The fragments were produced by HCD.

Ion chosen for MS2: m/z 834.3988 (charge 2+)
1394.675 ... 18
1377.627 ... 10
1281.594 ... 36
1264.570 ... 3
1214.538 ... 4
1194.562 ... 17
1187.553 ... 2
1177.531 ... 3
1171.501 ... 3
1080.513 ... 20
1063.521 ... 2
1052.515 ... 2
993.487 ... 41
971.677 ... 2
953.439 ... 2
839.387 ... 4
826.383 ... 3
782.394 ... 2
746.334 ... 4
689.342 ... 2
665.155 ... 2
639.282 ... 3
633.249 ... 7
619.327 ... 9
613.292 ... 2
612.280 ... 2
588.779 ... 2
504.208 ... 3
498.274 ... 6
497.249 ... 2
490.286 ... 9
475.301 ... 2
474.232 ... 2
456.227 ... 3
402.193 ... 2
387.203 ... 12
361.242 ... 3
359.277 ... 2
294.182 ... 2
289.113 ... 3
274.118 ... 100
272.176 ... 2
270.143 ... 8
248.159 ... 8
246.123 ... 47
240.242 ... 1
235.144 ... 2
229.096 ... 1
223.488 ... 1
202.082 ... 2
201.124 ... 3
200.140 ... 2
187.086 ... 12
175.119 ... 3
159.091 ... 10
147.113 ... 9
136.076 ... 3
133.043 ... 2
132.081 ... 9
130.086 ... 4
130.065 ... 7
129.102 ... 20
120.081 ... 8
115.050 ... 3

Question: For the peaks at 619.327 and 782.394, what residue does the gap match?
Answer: The step is 163.067; tyrosine (Y) has residue mass 163.063 and matches it.

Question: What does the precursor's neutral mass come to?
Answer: 1666.783 Da, calculated as (m/z − 1.00728) × 2.

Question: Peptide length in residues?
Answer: It contains 14 residues.

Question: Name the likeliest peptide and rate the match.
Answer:
  SWLSNSPNYEEITK: 99%

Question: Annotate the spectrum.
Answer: 274.12 b2, 246.12 a2, 993.49 y8, 1281.59 y11, 129.10 y1-H2O, 1080.51 y9, 1394.68 y12, 1194.56 y10, 387.20 b3, 1377.63 y12-NH3, 159.09 Imm-W, 147.11 y1, 490.29 y4, 619.33 y5, 248.16 y2, 633.25 int PNYEE, 130.09 y1-NH3, 746.33 int PNYEEI, 1264.57 y11-NH3, 1177.53 y10-NH3, 456.23 b4-H2O, 504.21 int PNYE, 201.12 int LS, 289.11 int SNS, 361.24 y3, 136.08 Imm-Y, 474.23 b4, 588.78 y10-H2O(2+), 782.39 y6, 689.34 y12-NH3(2+), 202.08 int SN, 497.25 y8(2+)

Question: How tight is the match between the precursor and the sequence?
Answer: The calculated m/z comes out at 834.3992, for an error of -0.5 ppm.

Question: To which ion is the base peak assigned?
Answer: mz=274.118; ion=b2; description=the first 2 residues (SW), charge 1+

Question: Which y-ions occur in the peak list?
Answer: y1, y2, y3, y4, y5, y6, y8, y9, y10, y11 and y12.